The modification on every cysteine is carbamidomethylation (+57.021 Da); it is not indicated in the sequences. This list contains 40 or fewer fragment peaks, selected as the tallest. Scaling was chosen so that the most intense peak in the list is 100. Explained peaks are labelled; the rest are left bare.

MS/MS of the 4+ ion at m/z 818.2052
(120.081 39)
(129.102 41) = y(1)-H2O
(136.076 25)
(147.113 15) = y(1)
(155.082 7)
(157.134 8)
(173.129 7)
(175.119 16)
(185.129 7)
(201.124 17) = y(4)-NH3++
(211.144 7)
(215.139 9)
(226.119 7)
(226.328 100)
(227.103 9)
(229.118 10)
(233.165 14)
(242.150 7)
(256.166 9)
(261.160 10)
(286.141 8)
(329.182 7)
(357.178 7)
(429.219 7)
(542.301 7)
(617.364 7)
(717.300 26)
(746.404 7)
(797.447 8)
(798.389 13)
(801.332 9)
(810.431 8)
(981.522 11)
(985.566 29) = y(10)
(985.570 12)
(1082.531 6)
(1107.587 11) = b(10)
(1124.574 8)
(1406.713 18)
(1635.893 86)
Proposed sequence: KLLPWEEGPGPPPPPLPGPLSQPQASALATVK
Estimated confidence: uncertain, 60%

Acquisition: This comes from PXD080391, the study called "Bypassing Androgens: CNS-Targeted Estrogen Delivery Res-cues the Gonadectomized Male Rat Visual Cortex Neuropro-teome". The material is from Rattus norvegicus. Visual cortex homogenized in 8 M urea, reduced, alkylated, trypsin digested, C18 cleanup; nanoLC on PepMap Neo C18 with Orbitrap Exploris 480, positive mode, DDA (90 min gradient) and DIA (60 min, variable 8 m/z windows). The sample: strain: Brown Norway; material: visual cortex; treatment: orchiectomy. The digest was prepared with trypsin. The experiment used Orbitrap Exploris 480 as its mass spectrometer.